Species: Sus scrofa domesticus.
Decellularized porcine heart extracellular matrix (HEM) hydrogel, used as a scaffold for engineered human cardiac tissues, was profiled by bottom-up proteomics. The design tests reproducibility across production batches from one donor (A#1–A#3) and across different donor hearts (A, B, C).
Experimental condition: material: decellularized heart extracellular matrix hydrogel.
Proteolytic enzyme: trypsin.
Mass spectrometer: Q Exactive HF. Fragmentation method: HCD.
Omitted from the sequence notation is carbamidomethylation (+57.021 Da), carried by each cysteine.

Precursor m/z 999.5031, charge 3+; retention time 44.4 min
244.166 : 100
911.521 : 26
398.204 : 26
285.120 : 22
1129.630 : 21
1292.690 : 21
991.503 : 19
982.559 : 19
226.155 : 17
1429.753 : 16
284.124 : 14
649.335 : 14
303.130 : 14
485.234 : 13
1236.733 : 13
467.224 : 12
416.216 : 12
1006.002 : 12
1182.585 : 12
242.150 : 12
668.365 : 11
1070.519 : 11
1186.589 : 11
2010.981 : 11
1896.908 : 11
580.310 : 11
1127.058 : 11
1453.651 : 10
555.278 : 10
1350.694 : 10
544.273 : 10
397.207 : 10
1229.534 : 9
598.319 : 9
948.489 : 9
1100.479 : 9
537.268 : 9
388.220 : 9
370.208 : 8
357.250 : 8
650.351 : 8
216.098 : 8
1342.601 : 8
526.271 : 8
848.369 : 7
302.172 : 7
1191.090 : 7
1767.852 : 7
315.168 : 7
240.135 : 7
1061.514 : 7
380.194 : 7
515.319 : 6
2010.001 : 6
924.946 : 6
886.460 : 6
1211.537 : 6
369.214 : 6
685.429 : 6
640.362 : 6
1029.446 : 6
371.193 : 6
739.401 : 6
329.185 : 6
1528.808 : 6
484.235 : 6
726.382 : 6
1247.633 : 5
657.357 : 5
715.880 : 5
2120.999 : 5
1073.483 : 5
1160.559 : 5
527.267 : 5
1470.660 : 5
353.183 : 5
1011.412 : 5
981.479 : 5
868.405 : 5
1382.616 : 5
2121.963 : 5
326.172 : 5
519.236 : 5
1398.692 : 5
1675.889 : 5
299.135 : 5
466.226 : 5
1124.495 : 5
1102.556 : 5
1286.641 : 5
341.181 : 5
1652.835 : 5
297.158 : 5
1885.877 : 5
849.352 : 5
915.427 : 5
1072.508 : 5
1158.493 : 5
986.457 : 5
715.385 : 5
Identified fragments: 244.166 [y2 +PK] | 357.250 [y3 +I] | 515.319 [y5 +SA] | 685.429 [y7 +GL] | 911.521 [y9 +PE] | 982.559 [y10 +A] | 1129.630 [y11 +F] | 1292.690 [y12 +Y] | 1429.753 [y13 +H] | 715.385 [y13²⁺] | 1528.808 [y14 +V] | 1675.889 [y15 +F] | 948.489 [y17²⁺ +GY] | 2010.981 [y18 +N[Deamidated]] | 1006.002 [y18²⁺] | 1070.519 [y19²⁺ +E] | 1127.058 [y20²⁺ +I] | 1191.090 [y21²⁺ +Q] | 1247.633 [y22²⁺ +I] | 1398.692 [y26²⁺] | 302.172 [b3 +TVT] | 416.216 [b5 +GG] | 226.155 [y2-H2O] | 1061.514 [y19-H2O²⁺] | 1182.585 [y21-NH3²⁺] | 341.181 [b4-H2O] | 398.204 [b5-H2O] | 485.234 [b6-H2O] | 598.319 [b7-H2O] | 726.382 [b8-H2O] | 388.220 [a5] | 216.098 [int. TGG] | 242.150 [int. IQ] | 284.124 [int. PEG] | 303.130 [int. TGGS] | 315.168 [int. VTGG] | 353.183 [int. QIE-H2O] | 369.214 [int. SAIP] | 371.193 [int. QIE] | 397.207 [int. PEGL] | 519.236 [int. HYFA] | 555.278 [int. PEGLSA]
Call: TVTGGSIQIEN[Deamidated]GYFVHYFAPEGLSAIPK, highly likely
Modified residues: deamidation on N11
Elemental formula: C139H206N32O42
Monoisotopic mass: 2995.4967 Da
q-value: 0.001